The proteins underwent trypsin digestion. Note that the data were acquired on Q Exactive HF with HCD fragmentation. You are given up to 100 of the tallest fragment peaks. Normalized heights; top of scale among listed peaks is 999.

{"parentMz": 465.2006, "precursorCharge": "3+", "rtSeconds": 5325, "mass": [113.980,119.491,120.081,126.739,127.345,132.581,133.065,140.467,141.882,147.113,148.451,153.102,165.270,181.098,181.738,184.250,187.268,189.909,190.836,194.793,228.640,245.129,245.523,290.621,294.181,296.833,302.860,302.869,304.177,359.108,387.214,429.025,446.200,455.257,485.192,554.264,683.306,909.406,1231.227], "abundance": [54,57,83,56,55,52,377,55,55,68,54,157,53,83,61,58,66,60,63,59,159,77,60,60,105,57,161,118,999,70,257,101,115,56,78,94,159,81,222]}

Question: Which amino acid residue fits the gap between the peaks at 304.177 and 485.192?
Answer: The residue mass of threonine (T) with phosphorylation is 181.014, which matches the gap of 181.015.

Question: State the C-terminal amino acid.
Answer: K (lysine).

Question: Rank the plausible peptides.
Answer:
1) RFT(ph)PEEEMFK: 99%

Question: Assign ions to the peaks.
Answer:
147.113 y1
294.181 y2
554.264 y4
683.306 y5
909.406 y7
304.177 b2
485.192 b3
446.200 y7-H2O^2+
387.214 b3-H3PO4
120.081 Imm-F

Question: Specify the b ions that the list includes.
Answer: b2 and b3.

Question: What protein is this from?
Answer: Ankyrin-2 (ANK2, Q01484), residues 2581 to 2590.

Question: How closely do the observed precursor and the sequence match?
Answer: Against the calculated m/z of 465.2001, the error is +1.1 ppm.